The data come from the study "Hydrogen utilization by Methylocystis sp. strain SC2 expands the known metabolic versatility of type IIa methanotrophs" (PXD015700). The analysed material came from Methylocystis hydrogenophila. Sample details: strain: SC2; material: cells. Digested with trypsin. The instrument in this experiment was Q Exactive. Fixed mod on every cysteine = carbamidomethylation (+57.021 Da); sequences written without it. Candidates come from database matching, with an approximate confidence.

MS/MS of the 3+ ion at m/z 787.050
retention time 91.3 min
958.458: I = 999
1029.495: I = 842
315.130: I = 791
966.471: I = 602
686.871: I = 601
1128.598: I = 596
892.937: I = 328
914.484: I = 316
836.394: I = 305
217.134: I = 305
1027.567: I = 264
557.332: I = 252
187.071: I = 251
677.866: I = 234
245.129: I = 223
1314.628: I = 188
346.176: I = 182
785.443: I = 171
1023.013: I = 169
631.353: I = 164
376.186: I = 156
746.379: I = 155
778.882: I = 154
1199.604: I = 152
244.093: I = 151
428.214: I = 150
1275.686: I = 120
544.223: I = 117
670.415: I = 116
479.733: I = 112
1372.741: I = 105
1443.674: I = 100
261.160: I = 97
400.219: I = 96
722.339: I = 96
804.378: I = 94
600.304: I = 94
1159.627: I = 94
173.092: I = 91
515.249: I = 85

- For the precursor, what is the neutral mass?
  2358.128 Da [(m/z − 1.00728) × 3].

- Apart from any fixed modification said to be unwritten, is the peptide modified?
  No.

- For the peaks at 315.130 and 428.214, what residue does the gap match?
  Observed difference: 113.084. Matching residue: leucine or isoleucine (L/I). Residue mass: 113.084.

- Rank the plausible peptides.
  ADQIFLDLEDAVAPDDKEQAR
How sure: 99%

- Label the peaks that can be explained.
  y5 631.353, y6 746.379, y8 958.458, y8²⁺ 479.733, y9 1029.495, y9²⁺ 515.249, y11 1199.604, y11²⁺ 600.304, y12 1314.628, y13 1443.674, y13²⁺ 722.339, y14²⁺ 778.882, y15²⁺ 836.394, y16²⁺ 892.937, y17²⁺ 966.471, y18²⁺ 1023.013, b2 187.071, b3 315.130, b4 428.214, a4 400.219, int. DQ 244.093, int. IF 261.160, int. FLD 376.186
Probable co-eluting peptide: AEPFTLEDLPAIEK [z=2] - y5 557.332, y6 670.415, y7 785.443, y8 914.484, y9 1027.567, y11 1275.686, y12 1372.741